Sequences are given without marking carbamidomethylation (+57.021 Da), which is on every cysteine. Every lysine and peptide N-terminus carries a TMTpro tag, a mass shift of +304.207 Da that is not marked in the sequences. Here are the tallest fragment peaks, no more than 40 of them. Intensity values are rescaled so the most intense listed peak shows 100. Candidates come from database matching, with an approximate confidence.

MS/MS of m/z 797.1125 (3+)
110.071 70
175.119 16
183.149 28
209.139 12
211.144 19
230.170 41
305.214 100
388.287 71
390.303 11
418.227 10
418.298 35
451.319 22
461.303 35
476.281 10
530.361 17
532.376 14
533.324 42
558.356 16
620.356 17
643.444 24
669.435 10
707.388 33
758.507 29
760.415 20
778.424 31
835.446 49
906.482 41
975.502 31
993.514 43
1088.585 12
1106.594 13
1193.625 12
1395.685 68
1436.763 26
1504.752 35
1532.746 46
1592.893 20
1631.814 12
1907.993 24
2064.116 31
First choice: LDSSAGASLSSDHVKPLP
Match confidence: very high, 99%
Explained intensity: 72%; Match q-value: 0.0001; Source protein: Pyrroline-5-carboxylate reductase 1, mitochondrial (Pycr1, Q922W5); Location: 292-309; Taxon: Mus musculus; Residues whose order the peaks leave open: S11-D12, P16-P18
What each peak is: [(758.507, "y4"), (418.298, "b1 +L"), (533.324, "b2 +D"), (620.356, "b3 +S"), (707.388, "b4 +S"), (778.424, "b5 +A"), (835.446, "b6 +G"), (906.482, "b7 +A"), (993.514, "b8 +S"), (1106.594, "b9 +L"), (1193.625, "b10 +S"), (1395.685, "b12 +SD"), (1532.746, "b13 +H"), (1631.814, "b14 +V"), (2064.116, "b15 +K"), (211.144, "y2-H2O"), (760.415, "b5-H2O"), (975.502, "b8-H2O"), (1088.585, "b9-H2O"), (390.303, "a1"), (1504.752, "a13"), (530.361, "internal-KP"), (532.376, "internal-VK"), (643.444, "internal-KPL"), (669.435, "internal-HVK"), (110.071, "immonium H"), (305.214, "intact tag")]

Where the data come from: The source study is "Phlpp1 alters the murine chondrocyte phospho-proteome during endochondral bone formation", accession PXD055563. In terms of species, the sample is from Mus musculus. Sample details: material: chondrocytes; extract: total protein (unenriched); fraction: 04. For digestion, trypsin was used. MS used: Orbitrap Fusion Lumos.